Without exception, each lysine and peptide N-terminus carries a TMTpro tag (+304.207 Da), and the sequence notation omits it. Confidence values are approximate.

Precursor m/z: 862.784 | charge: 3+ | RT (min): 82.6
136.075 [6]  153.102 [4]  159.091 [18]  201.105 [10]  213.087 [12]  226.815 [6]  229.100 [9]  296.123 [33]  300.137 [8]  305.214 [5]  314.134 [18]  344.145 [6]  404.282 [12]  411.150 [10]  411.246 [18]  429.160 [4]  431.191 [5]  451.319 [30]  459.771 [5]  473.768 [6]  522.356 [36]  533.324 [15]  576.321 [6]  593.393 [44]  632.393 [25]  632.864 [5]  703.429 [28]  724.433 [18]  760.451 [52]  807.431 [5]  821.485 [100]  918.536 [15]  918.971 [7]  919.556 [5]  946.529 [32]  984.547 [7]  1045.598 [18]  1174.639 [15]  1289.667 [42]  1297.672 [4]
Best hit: VEVAGWVEDPDTYPMAAK [near certain, 99%]
Formula: C105[13C]14H182N22[15N]4O35S
Matched intensity: 91%
Cleavages seen: 15 of 17
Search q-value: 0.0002
Precursor neutral mass: 2585.330 Da
Order not fixed by the main ion series: P10-T12
Peak assignments: y1+ (451.319); y2+ (522.356); y3+ (593.393); y4+ (724.433); y5+ (821.485); y5++ (411.246); y6+ (984.547); y9+ (1297.672); b1+ (404.282); b2+ (533.324); b3+ (632.393); b4+ (703.429); b5+ (760.451); b6+ (946.529); b7+ (1045.598); b8+ (1174.639); b9+ (1289.667); a6+ (918.536); internal-PM-CO (201.105); internal-DP (213.087); internal-PM (229.100); internal-PDT-H2O (296.123); internal-PMA (300.137); internal-PDT (314.134); internal-VED (344.145); internal-DPDT (429.160); imm(Y) (136.075); imm(W) (159.091); whole tag (305.214)

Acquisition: Digest: trypsin. MS instrument: Orbitrap Fusion Lumos.